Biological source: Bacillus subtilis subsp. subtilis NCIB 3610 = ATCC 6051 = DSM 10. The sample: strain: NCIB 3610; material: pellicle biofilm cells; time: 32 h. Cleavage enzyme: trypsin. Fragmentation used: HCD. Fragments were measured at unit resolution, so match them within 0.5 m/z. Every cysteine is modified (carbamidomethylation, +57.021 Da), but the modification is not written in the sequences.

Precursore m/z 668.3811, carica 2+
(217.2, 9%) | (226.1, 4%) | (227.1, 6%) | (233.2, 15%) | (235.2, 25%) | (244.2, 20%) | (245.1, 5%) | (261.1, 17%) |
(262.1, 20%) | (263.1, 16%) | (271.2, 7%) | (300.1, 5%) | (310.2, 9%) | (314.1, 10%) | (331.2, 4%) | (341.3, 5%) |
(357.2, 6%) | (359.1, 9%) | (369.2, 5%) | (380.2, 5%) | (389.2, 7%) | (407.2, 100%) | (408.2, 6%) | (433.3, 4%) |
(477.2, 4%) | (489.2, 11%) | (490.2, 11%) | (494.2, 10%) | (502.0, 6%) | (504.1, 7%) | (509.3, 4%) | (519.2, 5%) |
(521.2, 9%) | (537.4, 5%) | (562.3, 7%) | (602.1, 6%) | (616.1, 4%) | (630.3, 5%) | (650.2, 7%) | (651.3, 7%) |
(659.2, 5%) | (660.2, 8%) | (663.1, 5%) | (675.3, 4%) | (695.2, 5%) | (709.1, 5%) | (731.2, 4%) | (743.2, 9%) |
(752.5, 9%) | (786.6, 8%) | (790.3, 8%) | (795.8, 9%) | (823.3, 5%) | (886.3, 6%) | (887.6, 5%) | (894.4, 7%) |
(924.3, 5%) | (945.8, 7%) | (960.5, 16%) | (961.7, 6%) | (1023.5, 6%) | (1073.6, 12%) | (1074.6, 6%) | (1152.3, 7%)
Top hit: YVIGIDLGTSAVK (about even) or YVIGIDIGTSAVK (about even)
The sequence fits with Ile and with Leu.
Assigned peaks (first sequence):
m/z 235.2: a2
m/z 300.1: y3-NH3
m/z 433.3: b4
m/z 537.4: y11^2
m/z 562.3: y6
m/z 660.2: parent-NH3^2
m/z 675.3: y7
m/z 790.3: y8
m/z 960.5: y10
m/z 961.7: y10 iso1
m/z 1073.6: y11
m/z 1074.6: y11 iso1